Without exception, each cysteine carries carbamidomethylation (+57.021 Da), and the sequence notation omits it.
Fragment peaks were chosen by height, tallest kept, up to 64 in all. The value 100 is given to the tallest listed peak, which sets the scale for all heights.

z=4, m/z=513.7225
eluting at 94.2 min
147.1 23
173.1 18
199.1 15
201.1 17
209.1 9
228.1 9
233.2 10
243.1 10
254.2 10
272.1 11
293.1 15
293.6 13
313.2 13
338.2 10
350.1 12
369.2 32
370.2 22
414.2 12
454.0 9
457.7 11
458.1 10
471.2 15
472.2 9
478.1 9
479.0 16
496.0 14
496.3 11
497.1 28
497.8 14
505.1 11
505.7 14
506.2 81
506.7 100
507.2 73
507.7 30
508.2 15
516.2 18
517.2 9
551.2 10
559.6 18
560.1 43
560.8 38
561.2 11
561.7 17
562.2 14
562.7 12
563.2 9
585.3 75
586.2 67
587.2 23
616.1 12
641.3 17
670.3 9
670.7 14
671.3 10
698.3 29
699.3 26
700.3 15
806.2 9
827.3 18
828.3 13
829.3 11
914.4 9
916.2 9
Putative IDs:
- [Gln->pyro-Glu]-QDWDGELYENGSFYFAK 90%
Chemical formula: C96H122N20O31
Mass error: +1.2 ppm
Explained intensity: 16%
Source protein: N-acylneuraminate cytidylyltransferase (Cmas, Q99KK2)
Observed mass: 2050.861 Da
Marked peaks: y1 147.1, a2 199.1, b2-H2O 209.1, b8^2 496.0, b9^2 560.1, b5 585.3, b7 827.3, b7 M+1 828.3

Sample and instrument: The sample under study is from Mus musculus. For digestion, trypsin was used. Peptides were fragmented with HCD and the spectra were recorded on Orbitrap Fusion Lumos. MS2 resolution: low (0.5 m/z tolerance).